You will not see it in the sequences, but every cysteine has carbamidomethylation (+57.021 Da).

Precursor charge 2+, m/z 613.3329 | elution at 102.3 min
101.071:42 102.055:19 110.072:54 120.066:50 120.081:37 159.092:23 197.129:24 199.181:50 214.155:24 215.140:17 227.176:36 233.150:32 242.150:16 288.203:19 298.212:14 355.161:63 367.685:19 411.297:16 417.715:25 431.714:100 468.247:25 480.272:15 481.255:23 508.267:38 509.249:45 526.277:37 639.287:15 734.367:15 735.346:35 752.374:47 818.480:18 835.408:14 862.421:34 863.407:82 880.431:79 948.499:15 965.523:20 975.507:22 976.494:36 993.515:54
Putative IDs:
1. QLFHPEQLIT (prob. 0.50)
2. QIFHPEQLIT (prob. 0.50)
Peak identities for the leading candidate: 101.071 (a1), 102.055 (y1-18), 110.072 (H immonium), 120.066 (y1), 120.081 (F immonium), 199.181 (internal-LI-28), 214.155 (a2), 215.140 (y2-18), 227.176 (internal-LI), 233.150 (y2), 242.150 (b2), 355.161 (internal-PEQ), 367.685 (b6-18^2+), 431.714 (b7-18^2+), 468.247 (internal-PEQL), 508.267 (b4-18), 509.249 (b4-17), 526.277 (b4), 734.367 (b6-18), 735.346 (b6-17), 752.374 (b6), 862.421 (b7-18), 863.407 (b7-17), 880.431 (b7), 965.523 (a8), 975.507 (b8-18), 976.494 (b8-17), 993.515 (b8)

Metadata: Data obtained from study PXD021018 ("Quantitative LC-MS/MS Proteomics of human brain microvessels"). Sample origin: Homo sapiens. Enzyme used for proteolysis: trypsin. Recorded with HCD fragmentation (instrument: Q Exactive HF).